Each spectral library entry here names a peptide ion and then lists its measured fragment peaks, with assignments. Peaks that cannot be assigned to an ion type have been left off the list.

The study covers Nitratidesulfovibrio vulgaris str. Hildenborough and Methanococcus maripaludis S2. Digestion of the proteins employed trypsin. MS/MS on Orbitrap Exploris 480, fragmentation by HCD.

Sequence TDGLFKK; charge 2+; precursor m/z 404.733
* 120.081 : 999 = immonium F
* 592.383 : 568 = y5
* 129.103 : 422 = y1-H2O
* 147.113 : 330 = y1
* 707.409 : 309 = y6
* 217.082 : 216 = b2
* 189.087 : 203 = a2
* 422.278 : 169 = y3
* 130.087 : 148 = y1-NH3
* 395.727 : 130 = precursor-H2O²⁺
* 275.208 : 94 = y2
* 274.104 : 81 = b3
* 296.695 : 76 = y5²⁺
* 354.209 : 69 = y6²⁺
* 689.402 : 46 = y6-H2O
* 535.359 : 45 = y4
* 199.072 : 42 = b2-H2O
* 286.141 : 41 = DGL internal
Confidence: very strong

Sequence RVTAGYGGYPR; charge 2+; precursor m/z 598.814
* 590.300 : 999 = precursor-NH3²⁺
* 925.459 : 297 = b9
* 255.146 : 288 = y2-NH3
* 897.459 : 249 = a9
* 1040.518 : 237 = y10
* 941.442 : 221 = y9
* 136.076 : 193 = immonium Y
* 762.397 : 126 = b8
* 175.118 : 123 = y1
* 840.408 : 75 = y8
* 272.170 : 64 = y2
* 1022.514 : 62 = b10
* 157.109 : 62 = y1-H2O
* 769.357 : 54 = y7
Confidence: very strong

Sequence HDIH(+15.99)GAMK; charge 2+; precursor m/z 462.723
* 110.071 : 999 = immonium H
* 647.291 : 676 = b6
* 787.378 : 617 = y7
* 129.102 : 528 = y1-H2O
* 147.113 : 298 = y1
* 672.351 : 260 = y6
* 253.094 : 244 = b2
* 778.331 : 242 = b7
* 130.087 : 240 = y1-NH3
* 619.295 : 140 = a6
* 576.253 : 128 = b5
* 750.339 : 94 = a7
* 278.152 : 84 = y2
* 453.718 : 66 = precursor-H2O²⁺
* 559.267 : 63 = y5
* 104.053 : 63 = immonium M
* 324.148 : 58 = b6²⁺
* 406.211 : 45 = y4
* 439.194 : 40 = DIH(+15.99)G internal
* 542.237 : 40 = y5-NH3
* 366.178 : 38 = b3
* 395.204 : 34 = IH(+15.99)GA internal
* 770.353 : 34 = y7-NH3
* 348.167 : 27 = b3-H2O
* 288.631 : 27 = b5²⁺
* 769.373 : 26 = y7-H2O
* 629.281 : 21 = b6-H2O
* 260.143 : 17 = y2-H2O
* 760.319 : 17 = b7-H2O
* 235.082 : 16 = b2-H2O
* 282.120 : 15 = H(+15.99)GA internal
Confidence: strong